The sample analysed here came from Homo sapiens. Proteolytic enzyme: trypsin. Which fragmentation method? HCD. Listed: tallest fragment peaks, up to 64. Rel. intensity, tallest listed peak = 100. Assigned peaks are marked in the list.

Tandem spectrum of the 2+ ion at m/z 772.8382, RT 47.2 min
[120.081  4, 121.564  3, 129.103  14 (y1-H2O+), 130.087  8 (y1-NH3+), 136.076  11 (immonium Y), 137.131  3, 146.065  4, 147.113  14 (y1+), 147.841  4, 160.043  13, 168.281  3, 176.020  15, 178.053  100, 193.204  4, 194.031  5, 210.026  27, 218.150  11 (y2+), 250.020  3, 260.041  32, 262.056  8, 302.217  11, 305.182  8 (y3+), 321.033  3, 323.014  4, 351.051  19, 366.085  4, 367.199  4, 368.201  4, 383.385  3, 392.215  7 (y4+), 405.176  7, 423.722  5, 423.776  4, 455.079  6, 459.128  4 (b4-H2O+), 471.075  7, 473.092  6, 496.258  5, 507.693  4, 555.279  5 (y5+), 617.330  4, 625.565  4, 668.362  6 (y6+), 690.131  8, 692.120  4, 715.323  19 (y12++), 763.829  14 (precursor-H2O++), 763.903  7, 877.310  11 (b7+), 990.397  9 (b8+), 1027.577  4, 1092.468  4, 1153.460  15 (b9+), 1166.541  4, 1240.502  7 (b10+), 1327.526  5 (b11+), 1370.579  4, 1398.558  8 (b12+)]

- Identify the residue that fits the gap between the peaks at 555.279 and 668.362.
  Observed 113.083, residue mass 113.084, matched to leucine or isoleucine (L/I).

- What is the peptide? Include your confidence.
    DC[Carbamidomethyl]SNREDIYSSAK	99%

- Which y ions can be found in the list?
  y1, y2, y3, y4, y5, y6 and y12.

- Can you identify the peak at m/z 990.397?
  The peak at m/z 990.397 belongs to b8+, i.e. the first 8 residues (DCSNREDI), charge 1+.

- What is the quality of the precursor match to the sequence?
  By calculation the m/z is 772.8359, which means an error of +3.0 ppm.

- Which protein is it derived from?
  Estradiol 17-beta-dehydrogenase 11 (HSD17B11, Q8NBQ5), residues 93 to 105.